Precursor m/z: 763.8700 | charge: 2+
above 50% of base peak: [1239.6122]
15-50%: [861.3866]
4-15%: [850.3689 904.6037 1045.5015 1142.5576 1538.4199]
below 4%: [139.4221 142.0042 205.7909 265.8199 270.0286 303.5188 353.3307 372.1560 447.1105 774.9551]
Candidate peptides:
- ESAPPAIPTENGSEK	strong, 90%
Monoisotopic mass: 1525.7260 Da
Share of listed intensity explained: 79%
Backbone bonds with an ion: 4 of 14
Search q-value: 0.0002
Protein: SH3 domain-containing protein 3 (SH3P3, Q8L7W0)
Residues: 266-280
Precursor neutral mass: 1525.725 Da
Order not fixed by the main ion series: E1-A3, A6-I7, P8-K15
Marked peaks: y8+ at 861.3866, y10+ at 1045.5015, y11+ at 1142.5576, y12+ at 1239.6122

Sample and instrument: The biological source of the sample is Arabidopsis thaliana. Recorded for this sample: strain: Col-0; extract: anti-YFP co-immunoprecipitate. Proteolysis was carried out with trypsin. Data were collected on Q Exactive. Fragment peaks have been charge-reduced to 1+ wherever their charge could be determined.